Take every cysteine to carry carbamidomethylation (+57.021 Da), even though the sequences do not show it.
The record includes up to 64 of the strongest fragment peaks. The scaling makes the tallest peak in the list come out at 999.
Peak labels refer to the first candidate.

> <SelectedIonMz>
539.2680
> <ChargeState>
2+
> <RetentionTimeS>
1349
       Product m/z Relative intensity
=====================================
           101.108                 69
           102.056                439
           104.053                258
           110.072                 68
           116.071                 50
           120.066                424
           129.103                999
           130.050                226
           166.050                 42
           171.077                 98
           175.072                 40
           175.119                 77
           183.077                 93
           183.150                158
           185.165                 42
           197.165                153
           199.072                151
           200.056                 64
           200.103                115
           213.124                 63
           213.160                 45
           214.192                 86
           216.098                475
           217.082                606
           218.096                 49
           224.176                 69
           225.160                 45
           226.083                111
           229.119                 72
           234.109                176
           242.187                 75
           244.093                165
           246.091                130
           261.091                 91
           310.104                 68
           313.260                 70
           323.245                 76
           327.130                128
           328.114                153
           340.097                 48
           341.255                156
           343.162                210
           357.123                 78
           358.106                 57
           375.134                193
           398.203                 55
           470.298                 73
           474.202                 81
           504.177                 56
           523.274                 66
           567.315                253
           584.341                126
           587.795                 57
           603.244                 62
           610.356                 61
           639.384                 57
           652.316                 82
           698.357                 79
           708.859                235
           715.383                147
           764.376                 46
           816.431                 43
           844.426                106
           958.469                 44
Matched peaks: 120.066 = y1; 234.109 = y2; 242.187 = b2; 341.255 = b3; 470.298 = b4; 584.341 = b5; 715.383 = b6; 844.426 = b7; 958.469 = b8; 102.056 = y1-H2O; 216.098 = y2-H2O; 217.082 = y2-NH3; 224.176 = b2-H2O; 225.160 = b2-NH3; 323.245 = b3-H2O; 567.315 = b5-NH3; 698.357 = b6-NH3; 101.108 = a1; 214.192 = a2; 313.260 = a3; 816.431 = a7; 185.165 = int. IV-CO; 213.160 = int. IV; 218.096 = int. NM-CO; 226.083 = int. EN-H2O; 229.119 = int. VE; 244.093 = int. EN; 246.091 = int. NM; 261.091 = int. ME; 343.162 = int. VEN; 357.123 = int. ENM-H2O; 375.134 = int. ENM; 474.202 = int. VENM; 504.177 = int. ENME; 104.053 = immonium M
Possible identities: {"KIVENMENT": "almost certain"}
Mods: none
Molecular formula: C44H76N12O17S
Precursor error: +3.9 ppm
Explained intensity: 59%
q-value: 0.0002
Source protein: Uncharacterized protein (BOX15_Mlig031165g1, A0A267DNS2)
Residues: 55-63
Taxon: Macrostomum lignano
Neutral mass: 1076.521 Da

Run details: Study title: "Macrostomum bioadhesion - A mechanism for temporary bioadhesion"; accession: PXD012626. The origin of the sample is Macrostomum lignano. Sample conditions: strain: DV1; material: tail tissue; extract: deglycosylated. Proteolysis was carried out with Lys-N. Tandem mass spectra were obtained on Q Exactive by means of HCD fragmentation.